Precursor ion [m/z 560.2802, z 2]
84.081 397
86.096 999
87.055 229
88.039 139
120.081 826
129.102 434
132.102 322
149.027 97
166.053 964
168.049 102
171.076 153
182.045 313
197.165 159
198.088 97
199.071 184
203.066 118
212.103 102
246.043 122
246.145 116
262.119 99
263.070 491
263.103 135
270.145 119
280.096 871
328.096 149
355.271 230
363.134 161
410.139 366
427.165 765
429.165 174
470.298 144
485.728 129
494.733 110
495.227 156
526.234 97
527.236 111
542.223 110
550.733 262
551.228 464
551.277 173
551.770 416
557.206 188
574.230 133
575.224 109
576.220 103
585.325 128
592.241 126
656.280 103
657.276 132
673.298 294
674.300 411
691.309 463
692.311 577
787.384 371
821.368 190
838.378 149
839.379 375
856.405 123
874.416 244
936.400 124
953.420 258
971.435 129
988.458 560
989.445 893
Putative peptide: KIIDDSDSNL
ID confidence: about even
Alternatives: KILDDSDSNL, about even
Assignments for the first candidate:
y1	132.102
y2	246.145
b3	355.271
b4	470.298
b5	585.325
b7	787.384
b8	874.416
b9	988.458
b9(2+)	494.733
b8-H2O	856.405
b9-NH3	971.435
b9-H2O(2+)	485.728
p-H2O(2+)	551.277
p-NH3(2+)	551.770
imm. K-NH3	84.081
imm. L/I	86.096
imm. N	87.055
imm. D	88.039

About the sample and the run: Taxon: Homo sapiens. Sample details: run type: fraction series; strain: SK-N-MC expressing HLA-A*02:01; material: cells; health: Ewing sarcoma; treatment: interferon gamma; dose: 100 IU/mL; time: 24 h; extract: HLA class I peptides (bb7.2 immunoprecipitation); fraction: 3. There was no protease digestion in this experiment. Data were collected with HCD fragmentation on Orbitrap Fusion.